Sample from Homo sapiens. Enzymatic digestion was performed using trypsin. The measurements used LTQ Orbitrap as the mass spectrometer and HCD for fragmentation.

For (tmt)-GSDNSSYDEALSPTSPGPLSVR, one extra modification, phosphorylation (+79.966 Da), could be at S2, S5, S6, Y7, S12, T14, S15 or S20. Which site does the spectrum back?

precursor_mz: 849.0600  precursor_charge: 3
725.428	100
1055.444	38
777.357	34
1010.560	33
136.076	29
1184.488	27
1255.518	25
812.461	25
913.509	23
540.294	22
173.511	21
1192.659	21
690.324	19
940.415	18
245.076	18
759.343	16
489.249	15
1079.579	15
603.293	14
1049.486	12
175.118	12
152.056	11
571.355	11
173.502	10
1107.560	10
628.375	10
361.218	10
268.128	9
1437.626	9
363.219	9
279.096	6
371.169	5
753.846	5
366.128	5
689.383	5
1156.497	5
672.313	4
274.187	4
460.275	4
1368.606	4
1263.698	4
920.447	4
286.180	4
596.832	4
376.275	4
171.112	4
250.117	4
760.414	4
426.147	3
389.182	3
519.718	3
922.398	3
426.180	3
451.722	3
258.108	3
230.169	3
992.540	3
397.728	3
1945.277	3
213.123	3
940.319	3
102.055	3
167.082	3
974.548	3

With the modification at S12, the peptide reads (tmt)-GSDNSSYDEALS(ph)PTSPGPLSVR. Judged by y_9+ at 913.509 and y_10+ at 1010.560, the fit is to S12 and not to T14. y_8+ at 812.461, y_9+ at 913.509 and y_10+ at 1010.560 can be explained by S12 but not by S15. Supporting ion data: b_8+ at 1055.444, b_9+ at 1184.488 and b_10+ at 1255.518. Fit: S12, not Y7.

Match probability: 0.99
Fragment annotation: 175.118 [y_1+], 274.187 [y_2+], 361.218 [y_3+], 571.355 [y_5+], 286.180 [y_5++], 628.375 [y_6+], 725.428 [y_7+], 363.219 [y_7++], 812.461 [y_8+], 913.509 [y_9+], 1010.560 [y_10+], 489.249 [b_3+], 603.293 [b_4+], 690.324 [b_5+], 777.357 [b_6+], 940.415 [b_7+], 1055.444 [b_8+], 1184.488 [b_9+], 1255.518 [b_10+], 1368.606 [b_11+], 397.728 [y_8-H2O++], 992.540 [y_10-H2O+], 1079.579 [y_11-H3PO4+], 540.294 [y_11-H3PO4++], 1192.659 [y_12-H3PO4+], 596.832 [y_12-H3PO4++], 1263.698 [y_13-H3PO4+], 672.313 [b_5-H2O+], 759.343 [b_6-H2O+], 1437.626 [b_12-H3PO4+], 1156.497 [a_9+], 245.076 [internal DE], 279.096 [internal YD], 366.128 [internal SYD], 102.055 [Imm-E], 136.076 [Imm-Y], 230.169 [whole tag]